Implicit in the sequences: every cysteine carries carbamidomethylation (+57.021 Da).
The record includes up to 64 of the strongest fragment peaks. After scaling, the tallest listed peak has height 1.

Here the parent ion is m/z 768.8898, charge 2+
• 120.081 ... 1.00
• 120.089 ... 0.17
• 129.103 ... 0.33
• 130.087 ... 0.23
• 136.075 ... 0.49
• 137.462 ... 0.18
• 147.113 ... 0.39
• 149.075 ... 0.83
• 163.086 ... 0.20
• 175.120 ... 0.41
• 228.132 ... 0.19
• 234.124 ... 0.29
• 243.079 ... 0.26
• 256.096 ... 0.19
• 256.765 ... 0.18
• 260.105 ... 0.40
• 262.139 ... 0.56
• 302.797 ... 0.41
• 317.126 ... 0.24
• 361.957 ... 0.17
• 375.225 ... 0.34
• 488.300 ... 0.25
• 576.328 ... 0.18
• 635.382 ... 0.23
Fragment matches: imm. F 120.081, y1-H2O 129.103, y1-NH3 130.087, y1 147.113, b2-NH3 243.079, b2 260.105, y2 262.139, b3 317.126, y3 375.225, y4 488.300, y5 635.382
Rank 1: MQGSELQQFIIDK
P(correct): 0.99
Modifications: none; Formula: C67H109N17O22S; Calculated mass: 1535.7654 Da; Precursor error: -0.2 ppm; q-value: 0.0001; From protein: Ribosomal silencing factor RsfS (rsfS, B4EV09); Position in protein: 1-13; Protein's organism: Proteus mirabilis; Order not shown by the fragments: M1-Q2, S4-Q8

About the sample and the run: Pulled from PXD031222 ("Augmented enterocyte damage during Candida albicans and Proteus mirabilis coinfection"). Organisms in this study: Candida albicans and Proteus mirabilis HI4320. Proteins were cut into peptides with trypsin. Measurements were performed with Q Exactive HF as the instrument.